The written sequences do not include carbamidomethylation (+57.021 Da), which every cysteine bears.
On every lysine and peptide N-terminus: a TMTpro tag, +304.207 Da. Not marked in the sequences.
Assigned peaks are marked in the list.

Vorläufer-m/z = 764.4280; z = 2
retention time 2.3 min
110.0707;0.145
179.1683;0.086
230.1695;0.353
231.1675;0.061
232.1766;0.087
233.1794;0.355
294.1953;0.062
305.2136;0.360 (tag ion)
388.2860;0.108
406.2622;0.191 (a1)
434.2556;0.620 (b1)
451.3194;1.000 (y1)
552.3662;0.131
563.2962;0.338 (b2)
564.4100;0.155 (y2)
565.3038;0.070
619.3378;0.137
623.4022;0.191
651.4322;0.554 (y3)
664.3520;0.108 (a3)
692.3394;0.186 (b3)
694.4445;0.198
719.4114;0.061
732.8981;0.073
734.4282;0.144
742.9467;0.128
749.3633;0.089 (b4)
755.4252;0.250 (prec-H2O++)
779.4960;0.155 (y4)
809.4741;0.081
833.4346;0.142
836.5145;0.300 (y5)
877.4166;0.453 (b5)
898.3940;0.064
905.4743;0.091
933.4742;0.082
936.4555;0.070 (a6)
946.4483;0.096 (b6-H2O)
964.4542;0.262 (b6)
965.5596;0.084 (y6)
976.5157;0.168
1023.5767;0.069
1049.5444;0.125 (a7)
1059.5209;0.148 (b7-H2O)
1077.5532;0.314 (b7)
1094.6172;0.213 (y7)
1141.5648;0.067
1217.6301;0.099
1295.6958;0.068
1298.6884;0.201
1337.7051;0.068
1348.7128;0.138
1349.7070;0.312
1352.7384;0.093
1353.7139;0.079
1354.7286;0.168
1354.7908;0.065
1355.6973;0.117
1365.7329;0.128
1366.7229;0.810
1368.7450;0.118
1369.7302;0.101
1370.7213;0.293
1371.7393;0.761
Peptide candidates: {"EEEGQSLK": "high, 99%"}
Modified residues: only the fixed ones
Elemental formula: C53[13C]14H112N12[15N]4O23
Error: -1.5 ppm
From protein: Glial fibrillary acidic protein (GFAP, P14136)
Location: 332-339
Peptide ends: one end was not made by the enzyme
Order not shown by the fragments: none

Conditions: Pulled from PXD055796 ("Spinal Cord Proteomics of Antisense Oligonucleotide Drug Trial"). Material from Homo sapiens was analysed. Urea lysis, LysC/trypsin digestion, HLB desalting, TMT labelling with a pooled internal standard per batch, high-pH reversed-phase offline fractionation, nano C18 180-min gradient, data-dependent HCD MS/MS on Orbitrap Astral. Sample conditions: run type: fraction series; material: spinal cord tissue; extract: high-pH reversed-phase peptide fraction; fraction: 56. Digested with trypsin. MS2 spectra: HCD, acquired on Orbitrap Astral.